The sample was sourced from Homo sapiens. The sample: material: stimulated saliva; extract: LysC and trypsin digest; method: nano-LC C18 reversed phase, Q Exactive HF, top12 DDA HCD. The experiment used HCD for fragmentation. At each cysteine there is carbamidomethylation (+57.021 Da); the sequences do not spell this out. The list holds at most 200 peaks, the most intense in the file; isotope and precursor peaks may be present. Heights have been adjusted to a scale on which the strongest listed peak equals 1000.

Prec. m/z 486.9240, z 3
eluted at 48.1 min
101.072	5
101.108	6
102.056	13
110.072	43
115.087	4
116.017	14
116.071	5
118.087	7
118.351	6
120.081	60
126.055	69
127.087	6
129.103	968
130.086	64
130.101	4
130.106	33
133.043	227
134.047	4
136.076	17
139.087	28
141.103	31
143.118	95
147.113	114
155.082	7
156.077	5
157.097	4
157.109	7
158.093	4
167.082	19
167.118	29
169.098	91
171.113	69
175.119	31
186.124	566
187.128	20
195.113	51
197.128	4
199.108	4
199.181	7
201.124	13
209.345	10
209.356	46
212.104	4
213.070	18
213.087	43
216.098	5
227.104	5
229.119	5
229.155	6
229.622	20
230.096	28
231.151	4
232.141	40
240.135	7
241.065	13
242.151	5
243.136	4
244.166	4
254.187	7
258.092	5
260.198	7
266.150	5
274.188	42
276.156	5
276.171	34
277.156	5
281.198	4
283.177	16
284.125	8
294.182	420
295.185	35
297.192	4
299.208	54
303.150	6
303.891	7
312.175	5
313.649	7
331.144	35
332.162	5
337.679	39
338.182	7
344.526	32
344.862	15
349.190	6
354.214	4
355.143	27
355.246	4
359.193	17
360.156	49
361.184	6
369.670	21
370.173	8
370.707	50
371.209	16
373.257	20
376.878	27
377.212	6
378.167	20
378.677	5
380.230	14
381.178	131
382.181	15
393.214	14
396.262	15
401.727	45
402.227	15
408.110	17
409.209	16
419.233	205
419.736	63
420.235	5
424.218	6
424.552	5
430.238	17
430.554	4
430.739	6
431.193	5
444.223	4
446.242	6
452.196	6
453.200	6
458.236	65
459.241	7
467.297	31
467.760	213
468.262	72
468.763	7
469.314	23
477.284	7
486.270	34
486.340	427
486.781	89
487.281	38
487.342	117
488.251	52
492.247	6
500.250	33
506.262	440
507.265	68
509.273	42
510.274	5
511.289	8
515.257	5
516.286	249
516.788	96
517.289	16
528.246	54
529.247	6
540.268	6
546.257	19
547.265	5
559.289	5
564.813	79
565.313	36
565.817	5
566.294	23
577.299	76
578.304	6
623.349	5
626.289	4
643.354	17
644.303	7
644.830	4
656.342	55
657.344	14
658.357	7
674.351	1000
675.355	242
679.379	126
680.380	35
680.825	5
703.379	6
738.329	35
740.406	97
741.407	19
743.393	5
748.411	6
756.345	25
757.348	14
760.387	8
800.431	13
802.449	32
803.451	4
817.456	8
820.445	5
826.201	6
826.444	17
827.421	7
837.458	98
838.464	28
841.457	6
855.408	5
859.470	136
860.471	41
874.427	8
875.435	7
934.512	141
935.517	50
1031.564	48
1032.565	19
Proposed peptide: SGN[Deamidated]ARIGKPAPDFK, 0.80 or SGNARIGKPAPDFK as its M+1 isotope, 0.10
Deamidation and a 13C precursor both add about 1 Da.
Organism: Homo sapiens; Measured neutral mass: 1457.750 Da
Peak labels for the first candidate: 674.351 [y6], 129.103 [y1-H2O], 506.262 [y4], 294.182 [y2], 675.355 [y6 iso1], 859.470 [y8], 381.178 [internal-PAPD], 147.113 [y1], 577.299 [y5], 507.265 [y4 iso1], 130.086 [y1-NH3], 120.081 [immonium F], 656.342 [y6-H2O], 528.246 [internal-PAPDF], 299.208 [internal-IGK], 488.251 [y4-H2O], 360.156 [internal-PDF], 401.727 [y7++], 860.471 [y8 iso1], 337.679 [y6++], 295.185 [y2 iso1], 276.171 [y2-H2O], 130.106 [y1-H2O iso1], 802.449 [y7], 430.238 [y8++], 283.177 [internal-GKP], 409.209 [y3], 396.262 [internal-IGKP], 382.181 [internal-PAPD iso1], 402.227 [y7++ iso1], 393.214 [b8++], 657.344 [y6-H2O iso1], 284.125 [internal-APD], 338.182 [y6++ iso1], 430.739 [y8++ iso1], 841.457 [y8-H2O], 101.108 [immonium K], 578.304 [y5 iso1], 529.247 [internal-PAPDF iso1], 277.156 [y2-NH3], 266.150 [internal-PAP], 431.193 [internal-APDF], 559.289 [y5-H2O], 354.214 [internal-GKPA], 297.192 [internal-KPA], 803.451 [y7 iso1]